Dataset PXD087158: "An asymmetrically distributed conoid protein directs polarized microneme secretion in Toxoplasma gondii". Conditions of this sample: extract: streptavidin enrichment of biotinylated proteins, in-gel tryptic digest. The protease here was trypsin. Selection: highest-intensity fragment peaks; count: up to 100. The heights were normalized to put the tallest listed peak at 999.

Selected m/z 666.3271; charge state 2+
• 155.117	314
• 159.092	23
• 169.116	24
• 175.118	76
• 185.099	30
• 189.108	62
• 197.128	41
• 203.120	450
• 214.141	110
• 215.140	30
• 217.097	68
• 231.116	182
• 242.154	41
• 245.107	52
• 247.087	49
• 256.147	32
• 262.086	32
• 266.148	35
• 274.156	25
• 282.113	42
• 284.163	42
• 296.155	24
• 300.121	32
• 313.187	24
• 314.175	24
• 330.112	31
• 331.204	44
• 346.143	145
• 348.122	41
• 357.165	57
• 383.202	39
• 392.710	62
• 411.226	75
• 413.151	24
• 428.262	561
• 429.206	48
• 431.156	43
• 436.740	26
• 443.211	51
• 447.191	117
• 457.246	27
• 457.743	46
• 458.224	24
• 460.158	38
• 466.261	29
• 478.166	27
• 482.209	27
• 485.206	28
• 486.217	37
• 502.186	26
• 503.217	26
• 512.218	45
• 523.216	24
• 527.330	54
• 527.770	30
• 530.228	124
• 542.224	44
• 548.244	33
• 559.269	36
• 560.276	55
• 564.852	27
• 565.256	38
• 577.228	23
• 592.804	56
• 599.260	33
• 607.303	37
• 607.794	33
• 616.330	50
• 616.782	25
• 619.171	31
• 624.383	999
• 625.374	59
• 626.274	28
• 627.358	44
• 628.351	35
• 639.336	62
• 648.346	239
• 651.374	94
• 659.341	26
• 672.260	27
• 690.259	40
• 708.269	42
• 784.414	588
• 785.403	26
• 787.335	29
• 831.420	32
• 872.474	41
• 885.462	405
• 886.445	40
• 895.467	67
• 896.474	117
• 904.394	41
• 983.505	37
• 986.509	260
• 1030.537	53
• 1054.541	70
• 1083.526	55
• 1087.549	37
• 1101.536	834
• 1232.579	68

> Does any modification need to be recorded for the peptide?
Yes. Modification list: carbamidomethylation on C6.

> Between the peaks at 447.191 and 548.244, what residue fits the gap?
They sit 101.053 apart, and that matches threonine (T) (residue mass 101.048).

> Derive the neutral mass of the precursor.
Neutral mass = 2 × (m/z − 1.00728) = 1330.640 Da.

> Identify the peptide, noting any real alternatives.
VMDTTC[+57.0215]PVPGVR, secure, 99%

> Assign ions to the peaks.
- y1, 175.118
- internal-PV, 197.128
- a2, 203.120
- b2, 231.116
- internal-TC[+57.0215], 262.086
- internal-MDT-H2O, 330.112
- b3, 346.143
- internal-MDT, 348.122
- y7(2+), 392.710
- y4, 428.262
- b4, 447.191
- y5, 527.330
- b5-H2O, 530.228
- b5, 548.244
- y6, 624.383
- b6-H2O, 690.259
- b6, 708.269
- y7, 784.414
- y8, 885.462
- b8, 904.394
- y9, 986.509
- y10-H2O, 1083.526
- y10, 1101.536
- y11, 1232.579

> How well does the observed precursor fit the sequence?
A theoretical m/z of 666.3259 puts the error at +1.7 ppm.

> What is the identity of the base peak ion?
m/z 624.383 corresponds to y6, i.e. the last 6 residues (PVPGVR), charge 1+.